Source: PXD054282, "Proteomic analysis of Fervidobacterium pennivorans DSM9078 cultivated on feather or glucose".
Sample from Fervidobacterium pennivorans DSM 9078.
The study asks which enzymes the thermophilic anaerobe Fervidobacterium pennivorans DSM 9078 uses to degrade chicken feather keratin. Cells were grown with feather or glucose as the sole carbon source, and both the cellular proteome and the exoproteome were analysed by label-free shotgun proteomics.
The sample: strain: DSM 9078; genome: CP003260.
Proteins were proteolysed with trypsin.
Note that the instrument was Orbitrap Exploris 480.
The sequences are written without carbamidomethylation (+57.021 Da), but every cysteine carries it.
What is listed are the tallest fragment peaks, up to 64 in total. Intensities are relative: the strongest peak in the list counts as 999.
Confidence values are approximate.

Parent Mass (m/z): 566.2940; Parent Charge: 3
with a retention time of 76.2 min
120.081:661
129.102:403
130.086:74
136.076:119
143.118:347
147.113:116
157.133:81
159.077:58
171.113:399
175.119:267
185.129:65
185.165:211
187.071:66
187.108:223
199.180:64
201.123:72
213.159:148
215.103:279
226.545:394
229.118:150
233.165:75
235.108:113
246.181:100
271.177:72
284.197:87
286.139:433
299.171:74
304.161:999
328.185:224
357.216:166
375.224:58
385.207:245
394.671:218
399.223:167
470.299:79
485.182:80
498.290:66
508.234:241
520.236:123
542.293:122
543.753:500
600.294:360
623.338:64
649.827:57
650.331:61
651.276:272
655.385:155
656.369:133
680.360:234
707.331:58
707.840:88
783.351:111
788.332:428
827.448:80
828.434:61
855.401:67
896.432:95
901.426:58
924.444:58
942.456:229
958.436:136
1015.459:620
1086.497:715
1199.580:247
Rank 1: LGLDVIAGGIHMTDER, probability 0.99
Molecular formula: C72H121N21O24S; Monoisotopic mass: 1695.8614 Da; Precursor error: -0.7 ppm; Cleavages seen: 13 of 15; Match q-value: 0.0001; Protein match: Periplasmic component of amino acid ABC-type transporter/signal transduction system (Ferpe_0222, H9UA30); Residues: 81-96; Protein's organism: Fervidobacterium pennivorans; Measured neutral mass: 1695.860 Da; Residues the ladder does not order: L1-G2, T13-D14
Identified fragments:
a(2)+ 143.118
IA-CO internal 157.133
b(2)+ 171.113
y(1)+ 175.119
IA internal 185.129
VI-CO internal 185.165
DV-CO internal 187.108
LD-CO internal 201.123
VI internal 213.159
DV internal 215.103
LD internal 229.118
b(3)+ 284.197
GLD internal 286.139
IAGG internal 299.171
y(2)+ 304.161
LDV internal 328.185
GLDV internal 385.207
y(6)++ 394.671
b(4)+ 399.223
a(5)+ 470.299
HMTD internal 485.182
b(5)+ 498.290
y(9)++ 508.234
y(4)+ 520.236
y(10)++ 543.753
y(11)++ 600.294
y(12)++ 649.827
y(12)++ 13C 650.331
y(5)+ 651.276
y(6)+ 788.332
y(7)+ 901.426
y(8)+ 958.436
y(9)+ 1015.459
y(10)+ 1086.497
y(11)+ 1199.580
Further peaks fit a co-eluting peptide: GEKVQLVDFGTFEVK, 3+, precursor 565.97. Ions: y(1)+ 147.113, b(2)+ 187.071, y(2)+ 246.181, y(3)+ 375.224, b(5)+ 542.293, y(5)+ 623.338, y(6)+ 680.360, y(8)+ 942.456